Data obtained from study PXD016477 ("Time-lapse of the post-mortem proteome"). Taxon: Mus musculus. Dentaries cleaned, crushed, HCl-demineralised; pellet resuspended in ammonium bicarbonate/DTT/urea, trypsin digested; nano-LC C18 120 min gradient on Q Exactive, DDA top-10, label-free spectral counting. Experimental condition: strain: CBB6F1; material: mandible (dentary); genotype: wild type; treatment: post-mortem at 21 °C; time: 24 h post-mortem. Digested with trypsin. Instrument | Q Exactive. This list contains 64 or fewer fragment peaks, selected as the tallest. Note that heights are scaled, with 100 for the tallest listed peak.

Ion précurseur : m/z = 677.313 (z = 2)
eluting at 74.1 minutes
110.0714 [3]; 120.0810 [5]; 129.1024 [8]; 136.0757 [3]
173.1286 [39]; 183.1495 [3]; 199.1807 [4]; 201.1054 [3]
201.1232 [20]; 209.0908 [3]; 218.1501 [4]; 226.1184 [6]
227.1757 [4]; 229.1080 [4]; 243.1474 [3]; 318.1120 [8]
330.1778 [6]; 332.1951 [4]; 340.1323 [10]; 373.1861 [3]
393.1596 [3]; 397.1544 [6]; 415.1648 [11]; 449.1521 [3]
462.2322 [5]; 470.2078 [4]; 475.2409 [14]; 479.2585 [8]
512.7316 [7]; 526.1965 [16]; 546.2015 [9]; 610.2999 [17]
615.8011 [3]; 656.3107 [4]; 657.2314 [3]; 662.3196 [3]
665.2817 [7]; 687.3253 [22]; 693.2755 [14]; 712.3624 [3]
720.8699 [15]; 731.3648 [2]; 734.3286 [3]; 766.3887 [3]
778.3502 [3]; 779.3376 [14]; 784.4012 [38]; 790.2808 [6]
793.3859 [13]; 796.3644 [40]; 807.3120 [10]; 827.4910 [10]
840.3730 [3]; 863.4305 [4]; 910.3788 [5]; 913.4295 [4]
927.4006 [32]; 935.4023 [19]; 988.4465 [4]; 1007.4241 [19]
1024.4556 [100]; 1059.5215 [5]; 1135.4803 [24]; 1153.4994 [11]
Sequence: TVEPMGEMFNKA (0.99)
Mods: none
Molecular formula: C58H92N14O19S2
Matched intensity: 58%
Cleavages seen: 8 of 11
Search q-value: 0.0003
From protein: Apolipoprotein A-IV (Apoa4, P06728)
Location: 306-317
Protein's organism: Mus musculus
Precursor neutral mass: 1352.611 Da
Residues whose order the peaks leave open: T1-V2, G6-E7, K11-A12
What each peak is: 120.0810 imm(F), 173.1286 a2, 201.1232 b2, 218.1501 y2, 318.1120 int. MGE, 332.1951 y3, 393.1596 int. MFN, 415.1648 int. EPMG, 449.1521 int. MGEM, 462.2322 y4-NH3, 479.2585 y4, 512.7316 y9^2, 546.2015 int. PMGEM, 610.2999 y5, 693.2755 int. PMGEMF, 778.3502 y7-H2O, 779.3376 y7-NH3, 796.3644 y7, 910.3788 y8-NH3, 927.4006 y8, 1007.4241 y9-NH3, 1024.4556 y9, 1135.4803 y10-H2O, 1153.4994 y10